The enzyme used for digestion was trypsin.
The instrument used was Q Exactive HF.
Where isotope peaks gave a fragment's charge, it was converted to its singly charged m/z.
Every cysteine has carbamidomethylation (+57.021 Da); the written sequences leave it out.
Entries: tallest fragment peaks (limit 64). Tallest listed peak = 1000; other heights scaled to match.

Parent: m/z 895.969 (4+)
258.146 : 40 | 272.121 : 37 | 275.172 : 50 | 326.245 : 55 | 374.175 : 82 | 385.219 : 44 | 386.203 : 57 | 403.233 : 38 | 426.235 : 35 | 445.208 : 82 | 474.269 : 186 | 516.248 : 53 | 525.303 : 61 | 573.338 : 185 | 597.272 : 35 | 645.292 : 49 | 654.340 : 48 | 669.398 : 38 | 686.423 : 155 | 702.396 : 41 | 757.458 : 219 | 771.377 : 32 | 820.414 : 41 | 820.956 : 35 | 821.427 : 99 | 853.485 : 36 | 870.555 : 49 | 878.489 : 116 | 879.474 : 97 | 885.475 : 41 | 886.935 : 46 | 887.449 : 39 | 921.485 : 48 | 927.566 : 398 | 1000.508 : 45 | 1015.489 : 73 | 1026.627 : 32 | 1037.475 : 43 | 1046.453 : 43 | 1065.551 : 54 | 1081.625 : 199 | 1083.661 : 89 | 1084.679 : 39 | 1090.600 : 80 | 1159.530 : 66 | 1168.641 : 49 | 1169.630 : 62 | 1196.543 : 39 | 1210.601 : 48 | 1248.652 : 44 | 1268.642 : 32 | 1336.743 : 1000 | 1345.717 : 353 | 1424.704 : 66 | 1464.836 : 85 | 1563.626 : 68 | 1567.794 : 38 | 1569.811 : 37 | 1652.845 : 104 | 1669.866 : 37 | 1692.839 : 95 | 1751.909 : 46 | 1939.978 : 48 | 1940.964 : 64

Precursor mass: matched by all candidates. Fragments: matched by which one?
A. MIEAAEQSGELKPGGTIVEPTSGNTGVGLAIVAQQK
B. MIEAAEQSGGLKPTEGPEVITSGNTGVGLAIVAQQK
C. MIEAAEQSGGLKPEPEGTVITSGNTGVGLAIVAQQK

The answer is A, MIEAAEQSGELKPGGTIVEPTSGNTGVGLAIVAQQK. b and y ions that find a matching peak: 19 for A, 15 for B and 15 for C.

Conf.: 99%
Annotated peaks:
927.566 y(9)
757.458 y(7)
474.269 y(4)
573.338 y(5)
686.423 y(6)
1083.661 y(11)
445.208 b(4)
374.175 b(3)
1090.600 y(23)-NH3 2+
1159.530 b(11)
1940.964 b(19)
525.303 internal-PGGTIV
386.203 y(3)-NH3
516.248 b(5)
275.172 y(2)
645.292 b(6)
870.555 y(8)
385.219 y(3)-H2O
1046.453 b(10)
885.475 y(18) 2+
258.146 y(2)-NH3
403.233 y(3)
669.398 y(6)-NH3
426.235 internal-PGGTI
820.956 y(17) 2+
1026.627 y(10)